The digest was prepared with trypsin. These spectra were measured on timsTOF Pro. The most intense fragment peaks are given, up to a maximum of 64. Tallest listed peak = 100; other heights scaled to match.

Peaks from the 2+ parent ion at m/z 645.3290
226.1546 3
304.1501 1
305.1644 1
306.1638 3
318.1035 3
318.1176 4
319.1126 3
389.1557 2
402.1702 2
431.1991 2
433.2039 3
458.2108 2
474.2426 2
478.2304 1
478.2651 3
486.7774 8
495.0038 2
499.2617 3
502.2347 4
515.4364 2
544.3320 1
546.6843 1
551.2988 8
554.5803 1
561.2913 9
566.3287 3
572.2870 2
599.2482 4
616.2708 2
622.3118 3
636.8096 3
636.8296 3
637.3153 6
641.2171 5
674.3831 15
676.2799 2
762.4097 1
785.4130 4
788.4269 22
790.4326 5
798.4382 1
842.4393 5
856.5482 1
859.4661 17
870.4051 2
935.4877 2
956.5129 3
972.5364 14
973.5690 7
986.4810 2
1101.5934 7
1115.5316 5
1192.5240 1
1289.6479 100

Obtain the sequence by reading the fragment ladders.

A neutral mass of 1288.643 Da follows from the precursor at m/z 645.3290 with charge 2+.

y series, C-terminal residue first, counted from water plus a proton (19.018):
y? 433.2039: +414.1861 = a gap of unknown composition
y? 561.2913: +128.0874 = K
y? 674.3831: +113.0918 = L/I
y? 788.4269: +114.0438 = N
y? 859.4661: +71.0392 = A
y? 972.5364: +113.0703 = L/I
y? 1101.5934: +129.0570 = E
From the last y ion to the intact peptide (MH+): 188.06 = a gap that fits G + M (order open)

Reading from the N-terminal end, the b series starts at a proton (1.007):
b? 318.1176: +317.1103 = a gap that fits M + W (order open)
b? 431.1991: +113.0815 = L/I
b? 502.2347: +71.0356 = A
b? 616.2708: +114.0361 = N
b? 986.4810: +370.2102 = a gap of unknown composition
b? 1115.5316: +129.0506 = E
Delta (MH+ - H2O - last b): 156.11 = R

The complement of y 433.2039 lies 129.03 from b 986.4810: E

Putting the steps together: <gap 188.06>ELANLKEER. This is not a full sequence. I and L are not distinguished.

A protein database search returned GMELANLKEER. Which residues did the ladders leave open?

- GM: calculated 188.062, observed 188.06
The whole peptide comes to 1288.645 Da, against 1288.643 measured.

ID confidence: confident
Marked peaks: 433.20 [y3], 561.29 [y4], 674.38 [y5], 788.43 [y6], 859.47 [y7], 972.54 [y8], 486.78 [y8^2], 1101.59 [y9], 551.30 [y9^2], 318.12 [b3], 431.20 [b4], 502.23 [b5], 616.27 [b6], 986.48 [b9], 1115.53 [b10], 842.44 [y7-NH3], 478.27 [y8-NH3^2], 599.25 [b6-NH3], 636.81 [precursor-NH3^2], 1289.65 [precursor]